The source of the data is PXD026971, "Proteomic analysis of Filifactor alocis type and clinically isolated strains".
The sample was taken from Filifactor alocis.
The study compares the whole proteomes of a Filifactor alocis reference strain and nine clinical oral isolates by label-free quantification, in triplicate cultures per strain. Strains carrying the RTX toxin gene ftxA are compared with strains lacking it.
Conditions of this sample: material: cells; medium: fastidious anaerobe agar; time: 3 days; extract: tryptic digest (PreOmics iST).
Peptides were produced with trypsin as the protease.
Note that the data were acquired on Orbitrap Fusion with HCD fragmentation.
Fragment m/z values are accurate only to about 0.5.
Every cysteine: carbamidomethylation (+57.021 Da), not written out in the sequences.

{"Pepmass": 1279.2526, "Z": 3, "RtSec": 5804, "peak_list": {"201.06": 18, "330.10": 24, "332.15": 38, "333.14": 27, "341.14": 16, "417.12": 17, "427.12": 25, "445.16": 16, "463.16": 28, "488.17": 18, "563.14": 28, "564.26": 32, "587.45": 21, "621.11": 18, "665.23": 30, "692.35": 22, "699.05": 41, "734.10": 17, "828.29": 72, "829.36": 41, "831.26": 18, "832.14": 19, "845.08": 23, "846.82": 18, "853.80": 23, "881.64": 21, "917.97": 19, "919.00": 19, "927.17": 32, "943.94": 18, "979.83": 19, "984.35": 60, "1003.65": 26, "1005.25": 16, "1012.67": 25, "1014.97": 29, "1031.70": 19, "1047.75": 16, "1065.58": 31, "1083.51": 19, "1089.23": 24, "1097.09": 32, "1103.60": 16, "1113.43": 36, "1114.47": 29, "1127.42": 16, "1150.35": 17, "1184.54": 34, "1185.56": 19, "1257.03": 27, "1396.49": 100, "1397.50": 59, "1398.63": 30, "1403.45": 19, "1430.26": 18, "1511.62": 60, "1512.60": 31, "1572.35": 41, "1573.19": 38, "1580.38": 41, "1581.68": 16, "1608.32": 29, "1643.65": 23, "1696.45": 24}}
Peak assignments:
mz,ion
463.16,y(5)
564.26,y(6)
665.23,y(7)
828.29,y(8)
984.35,y(10)
1113.43,y(11)
1184.54,y(12)
1396.49,y(14)
699.05,y(14)^2
1511.62,y(15)
1065.58,y(21)^2
1572.35,y(30)^2
621.11,b(5)
853.80,b(15)^2
1097.09,b(20)^2
445.16,y(5)-H2O
330.10,b(3)-H2O
201.06,b(2) or y(2)-NH3
829.36,y(8) 13C
1114.47,y(11) 13C
1185.56,y(12) 13C
1397.50,y(14) 13C
1512.60,y(15) 13C
Interpretation: EAM(+15.99)LCAPATDNRMDLFLGVAMDPDAEGVYTTGTSAK at M+1, 0.75; alternatively EAMLCAPATDN(+0.98)RM(+15.99)DLFLGVAMDPDAEGVYTTGTSAK, 0.10; alternatively other, 0.15
Protein match: Uncharacterized protein (HMPREF0389_00797, D6GQ22); Species: Filifactor alocis; Measured neutral mass: 3834.736 Da (M+1 peak)